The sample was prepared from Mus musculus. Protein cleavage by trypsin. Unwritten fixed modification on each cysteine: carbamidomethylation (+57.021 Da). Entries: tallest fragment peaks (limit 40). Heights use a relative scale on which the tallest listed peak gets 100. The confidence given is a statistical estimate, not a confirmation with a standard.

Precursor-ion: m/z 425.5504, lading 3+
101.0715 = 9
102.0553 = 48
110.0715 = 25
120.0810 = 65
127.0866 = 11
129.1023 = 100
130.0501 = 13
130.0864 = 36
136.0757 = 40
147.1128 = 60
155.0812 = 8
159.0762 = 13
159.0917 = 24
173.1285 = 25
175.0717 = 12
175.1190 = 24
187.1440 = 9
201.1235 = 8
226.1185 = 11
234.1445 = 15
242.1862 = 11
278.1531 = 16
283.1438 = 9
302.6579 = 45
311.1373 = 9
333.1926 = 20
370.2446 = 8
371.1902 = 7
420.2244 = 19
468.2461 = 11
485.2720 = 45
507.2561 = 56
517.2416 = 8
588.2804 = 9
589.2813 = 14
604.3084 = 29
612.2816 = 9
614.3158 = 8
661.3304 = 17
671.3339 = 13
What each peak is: y1-H2O = 129.1023 | y1 = 147.1128 | y4 = 507.2561 | imm E = 102.0553 | y5 2+ = 302.6579 | b4 = 485.2720 | y1-NH3 = 130.0864 | y5 = 604.3084 | imm W = 159.0917 | y2 = 333.1926 | y3 = 420.2244 | y6 = 661.3304 | b6 = 671.3339 | internal SS = 175.0717 | internal GP-CO = 127.0866 | b2 = 242.1862 | b4-NH3 = 468.2461 | imm Q = 101.0715 | b5 = 614.3158 | internal GP = 155.0812 | b3 = 370.2446
Putative peptide: KLQDEGPSSWK, very strong, 99%
Modifications: none
Bond coverage: 9 of 10
Taxon: Mus musculus
Observed mass: 1273.629 Da
Order not shown by the fragments: K1-L2